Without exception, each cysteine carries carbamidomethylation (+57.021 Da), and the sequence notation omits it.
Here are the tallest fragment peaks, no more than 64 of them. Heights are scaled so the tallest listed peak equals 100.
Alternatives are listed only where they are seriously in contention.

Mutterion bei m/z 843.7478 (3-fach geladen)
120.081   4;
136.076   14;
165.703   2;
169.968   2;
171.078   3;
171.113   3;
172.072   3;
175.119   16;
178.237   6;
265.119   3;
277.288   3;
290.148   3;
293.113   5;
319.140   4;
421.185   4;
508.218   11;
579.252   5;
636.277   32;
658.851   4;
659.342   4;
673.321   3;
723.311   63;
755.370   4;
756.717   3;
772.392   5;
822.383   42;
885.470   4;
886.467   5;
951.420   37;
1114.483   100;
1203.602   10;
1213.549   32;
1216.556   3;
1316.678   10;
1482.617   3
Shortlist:
1. VASTENGIIFGNIVYEVSGASMDR | firm, 99%
Chemical formula: C109H173N29O38S
Explained intensity: 90%
Precursor neutral mass: 2528.222 Da
Order taken from the database: V1-A2, S3-I8, F10-N12
Ion assignments: y1 (175.119) | y2 (290.148) | y3 (421.185) | y4 (508.218) | y5 (579.252) | y6 (636.277) | y7 (723.311) | y8 (822.383) | y9 (951.420) | y10 (1114.483) | y11 (1213.549) | b2 (171.113) | b8 (772.392) | b9 (885.470) | b12 (1203.602) | b13 (1316.678) | NG internal (172.072) | YE-CO internal (265.119) | YE internal (293.113) | FGN internal (319.140) | imm F (120.081) | imm Y (136.076)

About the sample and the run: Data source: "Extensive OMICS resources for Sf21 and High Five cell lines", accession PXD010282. The study's record names Spodoptera frugiperda and Trichoplusia ni. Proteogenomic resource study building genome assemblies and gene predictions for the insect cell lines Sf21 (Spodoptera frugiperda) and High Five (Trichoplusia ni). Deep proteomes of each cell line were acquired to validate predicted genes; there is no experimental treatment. Enzyme used for proteolysis: trypsin. Charge deconvolution was applied to those fragments whose charge was readable.